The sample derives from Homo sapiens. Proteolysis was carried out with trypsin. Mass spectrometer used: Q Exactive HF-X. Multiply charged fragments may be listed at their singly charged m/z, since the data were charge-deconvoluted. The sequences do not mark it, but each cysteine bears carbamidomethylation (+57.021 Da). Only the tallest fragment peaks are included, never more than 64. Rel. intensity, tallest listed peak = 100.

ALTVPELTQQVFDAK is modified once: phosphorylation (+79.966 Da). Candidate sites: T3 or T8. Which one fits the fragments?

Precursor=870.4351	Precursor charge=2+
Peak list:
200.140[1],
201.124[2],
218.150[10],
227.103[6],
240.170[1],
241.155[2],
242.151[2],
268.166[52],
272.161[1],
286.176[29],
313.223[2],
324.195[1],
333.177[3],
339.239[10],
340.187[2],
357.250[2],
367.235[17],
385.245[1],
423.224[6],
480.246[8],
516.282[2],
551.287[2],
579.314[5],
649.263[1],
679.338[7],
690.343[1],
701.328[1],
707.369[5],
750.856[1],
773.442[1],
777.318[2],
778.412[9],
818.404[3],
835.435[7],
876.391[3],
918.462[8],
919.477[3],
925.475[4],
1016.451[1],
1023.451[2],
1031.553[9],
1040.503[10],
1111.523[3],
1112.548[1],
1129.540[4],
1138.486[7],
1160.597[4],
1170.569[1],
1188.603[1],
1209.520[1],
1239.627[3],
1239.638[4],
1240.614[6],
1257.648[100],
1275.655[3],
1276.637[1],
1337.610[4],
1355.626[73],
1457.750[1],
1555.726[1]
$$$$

There is a fit between b(3) at 286.176, y(9) at 1129.540 and y(11) at 1355.626 and T8, and none between b(3) at 286.176, y(9) at 1129.540 and y(11) at 1355.626 and T3. Answer: T8 (ALTVPELT[+79.9663]QQVFDAK).

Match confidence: 0.99
Peaks accounted for: y(2)-H2O 200.14, y(2)-NH3 201.12, y(2) 218.15, internal PE 227.10, b(3)-H2O 268.17, b(3) 286.18, y(3) 333.18, internal PEL 340.19, a(4) 357.25, b(4)-H2O 367.24, b(4) 385.25, y(4) 480.25, y(9)-H3PO4^2 516.28, y(5) 579.31, internal PELT[+79.9663]Q 649.26, y(6)-NH3 690.34, y(6) 707.37, internal PELT[+79.9663]QQ 777.32, y(7)-NH3 818.40, y(7) 835.44, y(8)-H3PO4 918.46, y(8) 1016.45, y(9)-H3PO4 1031.55, y(9)-H2O 1111.52, y(9) 1129.54, y(10)-H3PO4 1160.60, y(11)-H3PO4 1257.65, y(11)-H2O 1337.61, y(11) 1355.63